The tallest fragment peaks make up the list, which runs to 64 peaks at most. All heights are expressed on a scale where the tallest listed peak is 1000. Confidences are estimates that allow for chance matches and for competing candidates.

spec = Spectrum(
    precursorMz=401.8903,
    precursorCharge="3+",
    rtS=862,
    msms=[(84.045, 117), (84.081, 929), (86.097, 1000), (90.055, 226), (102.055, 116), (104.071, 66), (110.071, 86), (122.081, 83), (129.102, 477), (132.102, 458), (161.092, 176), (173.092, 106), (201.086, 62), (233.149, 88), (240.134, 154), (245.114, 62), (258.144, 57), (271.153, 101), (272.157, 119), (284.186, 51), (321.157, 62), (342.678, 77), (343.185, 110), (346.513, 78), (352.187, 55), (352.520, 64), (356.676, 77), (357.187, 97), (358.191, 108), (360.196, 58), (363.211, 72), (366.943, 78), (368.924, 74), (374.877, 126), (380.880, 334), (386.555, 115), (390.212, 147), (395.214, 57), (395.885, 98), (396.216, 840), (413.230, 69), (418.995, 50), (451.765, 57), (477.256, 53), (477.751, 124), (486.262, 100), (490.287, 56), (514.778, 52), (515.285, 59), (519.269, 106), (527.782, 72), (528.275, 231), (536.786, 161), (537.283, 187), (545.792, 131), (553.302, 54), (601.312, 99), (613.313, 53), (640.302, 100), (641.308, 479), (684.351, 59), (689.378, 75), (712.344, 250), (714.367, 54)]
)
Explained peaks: E-H2O immonium at 84.045, K-NH3 immonium at 84.081, L/I immonium at 86.097, E immonium at 102.055, y1 at 132.102, y2 at 233.149, b2-H2O at 240.134, b2 at 258.144, precursor-H2O+++ at 395.885, precursor-NH3+++ at 396.216, b7-NH3++ at 413.230, b8-H2O++ at 477.256, b8-NH3++ at 477.751, b8++ at 486.262, y4 at 490.287, b4 at 515.285, b9-H2O++ at 527.782, b9-NH3++ at 528.275, b9++ at 536.786, b9++ 13C at 537.283, y6 at 689.378
Top candidate: KEKEAQKETI, very high
Elemental formula: C51H90N14O19 | Error: -1.3 ppm | Bond coverage: 5 of 9 | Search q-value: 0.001 | Precursor neutral mass: 1202.649 Da | Order not fixed by the main ion series: K1-E2, K3-E4, A5-Q6, K7-E8

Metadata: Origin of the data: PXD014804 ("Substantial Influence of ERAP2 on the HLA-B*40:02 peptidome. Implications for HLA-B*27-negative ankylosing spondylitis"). In terms of species, the sample is from Homo sapiens. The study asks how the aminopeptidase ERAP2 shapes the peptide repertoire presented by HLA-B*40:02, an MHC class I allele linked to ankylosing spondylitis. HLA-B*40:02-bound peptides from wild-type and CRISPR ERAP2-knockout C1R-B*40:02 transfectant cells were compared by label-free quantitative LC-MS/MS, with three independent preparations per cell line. The peptides were measured without protease digestion. Instrument: Q Exactive; fragmentation: HCD.